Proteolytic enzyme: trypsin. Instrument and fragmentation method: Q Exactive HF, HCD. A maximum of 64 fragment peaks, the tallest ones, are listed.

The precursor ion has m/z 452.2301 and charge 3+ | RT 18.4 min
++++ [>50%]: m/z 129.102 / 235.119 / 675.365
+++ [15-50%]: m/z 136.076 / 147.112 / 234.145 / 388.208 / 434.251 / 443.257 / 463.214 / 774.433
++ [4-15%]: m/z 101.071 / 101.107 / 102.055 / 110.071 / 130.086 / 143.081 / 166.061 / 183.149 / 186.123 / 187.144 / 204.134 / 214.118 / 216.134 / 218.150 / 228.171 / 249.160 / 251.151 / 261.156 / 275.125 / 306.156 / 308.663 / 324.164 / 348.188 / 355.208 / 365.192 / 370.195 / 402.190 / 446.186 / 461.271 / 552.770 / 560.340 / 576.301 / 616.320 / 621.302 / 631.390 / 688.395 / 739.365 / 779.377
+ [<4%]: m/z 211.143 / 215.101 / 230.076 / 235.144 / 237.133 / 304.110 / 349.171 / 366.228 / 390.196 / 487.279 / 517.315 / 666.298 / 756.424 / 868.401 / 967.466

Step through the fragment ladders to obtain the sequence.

The precursor, m/z 452.2301 with charge state 3+, has neutral mass 1353.668 Da.

Here is the y series, read from the C-terminus and starting from water plus a proton (19.018):
y1 147.112: +128.094 = K
y2 234.145: +87.033 = S
y3 349.171: +115.026 = D
y4 463.214: +114.043 = N
y5 576.301: +113.087 = L/I
y6 739.365: +163.064 = Y
y7 868.401: +129.036 = E
y8 967.466: +99.065 = V
Interval from the last y ion to the full peptide (MH+): 387.21 = a gap, left open

b ions: N-terminus first, starting mass one proton (1.007):
b2 251.151: +250.144 = tentatively H + L/I, order unknown
b3 388.208: +137.057 = H
b4 487.279: +99.071 = V
b5 616.320: +129.041 = E
b6 779.377: +163.057 = Y

From these steps alone: (250.144 Da)HVEYLNDSK. Leu and Ile weigh the same, so both are written L.

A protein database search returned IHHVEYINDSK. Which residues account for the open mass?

IH weighs 250.143, for the gap of 250.144.
The peptide's calculated mass is 1353.668 Da.

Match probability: 99%
Interpreted peaks:
| m/z | ion |
|---|---|
| 129.102 | y1-H2O |
| 234.145 | y2 |
| 136.076 | imm(Y) |
| 147.112 | y1 |
| 388.208 | b3 |
| 463.214 | y4 |
| 110.071 | imm(H) |
| 779.377 | b6 |
| 130.086 | y1-NH3 |
| 616.320 | b5 |
| 739.365 | y6 |
| 576.301 | y5 |
| 102.055 | imm(E) |
| 370.195 | b3-H2O |
| 251.151 | b2 |
| 101.107 | imm(K) |
| 216.134 | y2-H2O |
| 308.663 | b5 2+ |
| 621.302 | y10 2+ |
| 552.770 | y9 2+ |
| 446.186 | y4-NH3 |
| 390.196 | b6 2+ |
| 967.466 | y8 |
| 487.279 | b4 |
| 868.401 | y7 |
| 349.171 | y3 |